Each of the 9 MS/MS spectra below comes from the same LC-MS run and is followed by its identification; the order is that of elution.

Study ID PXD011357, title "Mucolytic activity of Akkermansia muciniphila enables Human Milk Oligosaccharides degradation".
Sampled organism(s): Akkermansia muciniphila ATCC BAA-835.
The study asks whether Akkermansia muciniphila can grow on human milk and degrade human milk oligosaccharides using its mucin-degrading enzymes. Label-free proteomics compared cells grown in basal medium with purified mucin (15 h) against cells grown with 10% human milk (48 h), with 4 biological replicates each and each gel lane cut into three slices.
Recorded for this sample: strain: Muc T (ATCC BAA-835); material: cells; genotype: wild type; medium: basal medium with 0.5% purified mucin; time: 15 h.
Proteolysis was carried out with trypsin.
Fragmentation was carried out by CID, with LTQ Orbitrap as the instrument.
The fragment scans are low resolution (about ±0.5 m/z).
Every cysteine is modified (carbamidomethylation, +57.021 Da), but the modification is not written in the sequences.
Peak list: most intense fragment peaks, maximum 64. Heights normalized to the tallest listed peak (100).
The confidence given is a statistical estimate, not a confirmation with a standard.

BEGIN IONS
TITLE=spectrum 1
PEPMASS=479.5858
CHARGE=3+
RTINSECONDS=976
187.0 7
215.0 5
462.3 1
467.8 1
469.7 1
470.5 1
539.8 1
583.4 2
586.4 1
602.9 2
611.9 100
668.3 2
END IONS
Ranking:
1) TLGSMSATGQDKIK	very likely, 90%
Molecular formula: C59H105N17O22S
Intensity explained: 93%
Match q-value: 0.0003
From protein: Acetylornithine and succinylornithine aminotransferase (Amuc_0872, B2UQH0)
Protein positions: 144-157
Fragment ions: 187.0 = a2+, 215.0 = b2+, 602.9 = y12-H2O++, 611.9 = y12++, 668.3 = y13++

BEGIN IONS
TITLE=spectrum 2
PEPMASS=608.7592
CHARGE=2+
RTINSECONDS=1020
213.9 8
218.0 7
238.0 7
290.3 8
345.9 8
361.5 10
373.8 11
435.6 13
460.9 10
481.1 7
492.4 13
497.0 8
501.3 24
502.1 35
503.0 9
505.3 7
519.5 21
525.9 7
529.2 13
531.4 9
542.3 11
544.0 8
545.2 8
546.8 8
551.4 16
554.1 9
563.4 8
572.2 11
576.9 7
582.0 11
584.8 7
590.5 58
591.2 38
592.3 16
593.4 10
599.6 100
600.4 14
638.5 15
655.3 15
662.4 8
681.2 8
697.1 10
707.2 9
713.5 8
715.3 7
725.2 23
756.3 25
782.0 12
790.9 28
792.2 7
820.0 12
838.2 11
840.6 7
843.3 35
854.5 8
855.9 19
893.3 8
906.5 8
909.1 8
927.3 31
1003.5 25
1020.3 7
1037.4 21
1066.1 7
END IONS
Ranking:
1) GGVCSTYMADR	near certain, 99%
Molecular formula: C48H77N15O18S2
Intensity explained: 35%
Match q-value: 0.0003
From protein: assimilatory sulfite reductase (NADPH) (Amuc_0631, B2UPJ1)
Protein positions: 196-206
Fragment ions: 213.9 = b3+, 290.3 = y2+, 502.1 = y8++, 544.0 = b6-H2O+, 599.6 = precursor-H2O++, 655.3 = y5+, 707.2 = b7-H2O+, 725.2 = b7+, 756.3 = y6+, 838.2 = b8-H2O+, 843.3 = y7+, 927.3 = b9+, 1003.5 = y8+

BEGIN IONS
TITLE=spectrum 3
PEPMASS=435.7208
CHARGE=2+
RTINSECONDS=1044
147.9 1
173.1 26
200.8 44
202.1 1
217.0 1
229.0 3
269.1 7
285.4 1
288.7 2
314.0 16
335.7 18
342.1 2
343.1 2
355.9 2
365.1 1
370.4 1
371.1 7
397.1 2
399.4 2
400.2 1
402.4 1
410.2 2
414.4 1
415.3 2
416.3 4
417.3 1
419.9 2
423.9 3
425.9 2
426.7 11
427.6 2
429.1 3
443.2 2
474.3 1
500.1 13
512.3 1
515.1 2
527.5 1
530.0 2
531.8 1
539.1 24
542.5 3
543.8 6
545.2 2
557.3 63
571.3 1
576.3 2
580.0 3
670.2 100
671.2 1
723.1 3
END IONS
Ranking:
1) SLLGGSAHE	near certain, 99%
Molecular formula: C36H59N11O14
Intensity explained: 81%
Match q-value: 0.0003
From protein: site-specific DNA-methyltransferase (adenine-specific) (Amuc_1915, B2UNL2)
Protein positions: 845-853
Fragment ions: 173.1 = a2+, 200.8 = b2+, 314.0 = b3+, 335.7 = y7++, 355.9 = y3+, 371.1 = b4+, 426.7 = precursor-H2O++, 443.2 = y4+, 500.1 = y5+, 515.1 = b6+, 539.1 = y6-H2O+, 557.3 = y6+, 670.2 = y7+, 671.2 = y7+ isotope, 723.1 = b8+

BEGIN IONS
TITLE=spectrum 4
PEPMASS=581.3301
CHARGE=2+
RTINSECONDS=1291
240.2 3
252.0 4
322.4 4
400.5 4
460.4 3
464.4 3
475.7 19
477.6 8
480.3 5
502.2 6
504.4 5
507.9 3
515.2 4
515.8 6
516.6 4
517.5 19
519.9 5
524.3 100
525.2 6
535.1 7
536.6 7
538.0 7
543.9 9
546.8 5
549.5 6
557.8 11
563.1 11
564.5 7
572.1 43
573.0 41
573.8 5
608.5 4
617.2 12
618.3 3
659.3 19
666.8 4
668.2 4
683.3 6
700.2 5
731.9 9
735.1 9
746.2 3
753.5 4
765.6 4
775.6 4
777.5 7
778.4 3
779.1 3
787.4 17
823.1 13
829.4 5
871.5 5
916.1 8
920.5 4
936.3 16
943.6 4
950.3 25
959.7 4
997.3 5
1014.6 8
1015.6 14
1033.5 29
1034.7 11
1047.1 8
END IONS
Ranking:
1) KPIGELDYVK	near certain, 99%
Molecular formula: C54H88N12O16
Intensity explained: 38%
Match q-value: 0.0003
From protein: Outer membrane protein assembly factor BamA (Amuc_1053, B2UQZ4)
Protein positions: 571-580
Fragment ions: 517.5 = y9++, 524.3 = y4+, 572.1 = precursor-H2O++, 823.1 = y7+, 936.3 = y8+, 1015.6 = b9+, 1033.5 = y9+, 1034.7 = y9+ isotope

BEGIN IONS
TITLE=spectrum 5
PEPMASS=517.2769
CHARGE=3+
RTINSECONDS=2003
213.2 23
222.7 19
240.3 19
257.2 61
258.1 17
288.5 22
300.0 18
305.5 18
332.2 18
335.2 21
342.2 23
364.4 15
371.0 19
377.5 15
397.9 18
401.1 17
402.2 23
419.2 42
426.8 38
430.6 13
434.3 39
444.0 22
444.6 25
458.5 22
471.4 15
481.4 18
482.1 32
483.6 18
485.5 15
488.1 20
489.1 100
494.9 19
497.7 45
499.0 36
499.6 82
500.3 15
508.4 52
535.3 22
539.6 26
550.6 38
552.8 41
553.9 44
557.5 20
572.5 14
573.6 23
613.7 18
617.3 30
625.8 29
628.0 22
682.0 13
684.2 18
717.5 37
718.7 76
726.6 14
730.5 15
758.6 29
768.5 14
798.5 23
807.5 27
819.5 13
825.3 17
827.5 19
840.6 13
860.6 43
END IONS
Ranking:
1) IWDAHTVGILPDGR	very likely, 85%
2) none of these	long shot, 15%
Molecular formula: C70H108N20O20
Intensity explained: 12%
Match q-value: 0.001
From protein: 3-isopropylmalate dehydratase large subunit (leuC, B2UPW8)
Protein positions: 9-22
Fragment ions: 364.4 = y7++, 497.7 = b9++, 553.9 = b10++, 625.8 = y12++, 718.7 = y13++

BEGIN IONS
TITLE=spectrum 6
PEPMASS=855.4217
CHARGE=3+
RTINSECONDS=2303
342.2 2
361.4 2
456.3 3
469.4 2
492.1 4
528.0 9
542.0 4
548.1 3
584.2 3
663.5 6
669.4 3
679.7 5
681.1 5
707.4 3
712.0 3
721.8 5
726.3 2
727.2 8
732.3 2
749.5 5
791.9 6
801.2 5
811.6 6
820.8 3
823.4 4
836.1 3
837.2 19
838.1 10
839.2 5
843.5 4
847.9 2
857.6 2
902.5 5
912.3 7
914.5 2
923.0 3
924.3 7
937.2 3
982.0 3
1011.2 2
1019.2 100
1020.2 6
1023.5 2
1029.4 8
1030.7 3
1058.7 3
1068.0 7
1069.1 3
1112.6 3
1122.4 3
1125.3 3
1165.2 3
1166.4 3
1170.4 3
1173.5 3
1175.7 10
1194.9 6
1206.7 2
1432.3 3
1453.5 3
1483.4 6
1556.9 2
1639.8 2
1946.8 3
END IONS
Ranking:
1) TLTLVPSVDGKPYALDSDGNCWR	very likely, 90%
Molecular formula: C112H174N30O37S
Intensity explained: 38%
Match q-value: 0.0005
From protein: Aminoglycoside phosphotransferase domain-containing protein (Amuc_0030, B2UL88)
Protein positions: 88-110
Fragment ions: 528.0 = y13+++, 811.6 = b8+, 836.1 = b16++, 937.2 = b18++, 1019.2 = y18++, 1122.4 = y9+, 1125.3 = y20++, 1175.7 = y21++, 1453.5 = y12+

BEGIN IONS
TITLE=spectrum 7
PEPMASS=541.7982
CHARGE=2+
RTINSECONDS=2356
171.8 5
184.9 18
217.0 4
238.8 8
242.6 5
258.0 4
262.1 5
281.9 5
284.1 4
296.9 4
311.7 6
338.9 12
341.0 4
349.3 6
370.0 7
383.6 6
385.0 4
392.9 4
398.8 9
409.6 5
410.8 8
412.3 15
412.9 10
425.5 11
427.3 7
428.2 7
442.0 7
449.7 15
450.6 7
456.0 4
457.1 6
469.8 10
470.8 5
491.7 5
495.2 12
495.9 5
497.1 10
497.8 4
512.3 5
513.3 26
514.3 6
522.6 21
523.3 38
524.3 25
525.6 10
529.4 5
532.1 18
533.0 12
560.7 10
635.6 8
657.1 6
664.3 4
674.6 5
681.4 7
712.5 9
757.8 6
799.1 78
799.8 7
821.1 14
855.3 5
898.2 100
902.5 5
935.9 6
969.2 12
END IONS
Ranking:
1) LAVYNIFDK	near certain, 99%
Molecular formula: C52H79N11O14
Intensity explained: 34%
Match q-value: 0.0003
From protein: TonB-dependent receptor (Amuc_0336, B2UMW9)
Protein positions: 704-712
Fragment ions: 184.9 = b2+, 284.1 = b3+, 449.7 = y7++, 657.1 = b6-NH3+, 799.1 = y6+, 821.1 = b7+, 898.2 = y7+, 969.2 = y8+

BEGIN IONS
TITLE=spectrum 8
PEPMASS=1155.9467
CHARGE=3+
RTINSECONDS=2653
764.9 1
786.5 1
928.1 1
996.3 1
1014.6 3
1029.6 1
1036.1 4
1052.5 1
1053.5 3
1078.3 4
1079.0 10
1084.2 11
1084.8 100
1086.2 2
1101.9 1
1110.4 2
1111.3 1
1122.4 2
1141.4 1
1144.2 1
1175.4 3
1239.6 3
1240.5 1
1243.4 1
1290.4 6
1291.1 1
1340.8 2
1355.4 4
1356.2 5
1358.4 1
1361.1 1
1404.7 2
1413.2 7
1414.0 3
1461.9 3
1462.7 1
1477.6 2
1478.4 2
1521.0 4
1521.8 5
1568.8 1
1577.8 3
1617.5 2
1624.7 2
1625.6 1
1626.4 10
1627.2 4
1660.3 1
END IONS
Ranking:
1) TLPLSEDMTEEDLHNLVAVDTIKDKDLVLAK	near certain, 99%
Molecular formula: C151H253N37O53S
Intensity explained: 63%
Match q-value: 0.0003
From protein: DNA-directed RNA polymerase subunit beta (rpoB, B2UQY2)
Protein positions: 217-247
Fragment ions: 1014.6 = y27+++, 1053.5 = y19++, 1079.0 = y29-H2O+++ or y29-NH3+++, 1084.8 = y29+++, 1175.4 = y21++, 1239.6 = y22++, 1290.4 = y23++, 1413.2 = y25++, 1577.8 = y28++, 1626.4 = y29++

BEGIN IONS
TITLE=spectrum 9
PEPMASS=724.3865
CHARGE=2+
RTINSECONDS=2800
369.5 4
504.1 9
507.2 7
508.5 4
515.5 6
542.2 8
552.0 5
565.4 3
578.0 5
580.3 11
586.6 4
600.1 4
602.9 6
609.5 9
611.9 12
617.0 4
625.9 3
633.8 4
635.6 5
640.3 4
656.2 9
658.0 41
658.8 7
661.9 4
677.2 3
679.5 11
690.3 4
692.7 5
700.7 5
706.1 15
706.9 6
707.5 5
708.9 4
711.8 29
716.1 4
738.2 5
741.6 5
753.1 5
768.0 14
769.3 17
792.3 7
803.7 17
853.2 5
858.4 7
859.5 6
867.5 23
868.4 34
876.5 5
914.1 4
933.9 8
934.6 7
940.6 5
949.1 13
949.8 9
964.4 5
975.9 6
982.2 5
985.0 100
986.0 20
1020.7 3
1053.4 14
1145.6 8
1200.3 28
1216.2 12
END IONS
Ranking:
1) DALQDLLVNYAGR	very likely, 90%
Molecular formula: C63H102N18O21
Intensity explained: 22%
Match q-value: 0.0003
Fragment ions: 580.3 = y5+, 656.2 = b6+, 658.0 = y12-H2O++, 679.5 = y6+, 769.3 = b7+, 792.3 = y7+, 868.4 = b8+, 964.4 = b9-H2O+, 1145.6 = b10+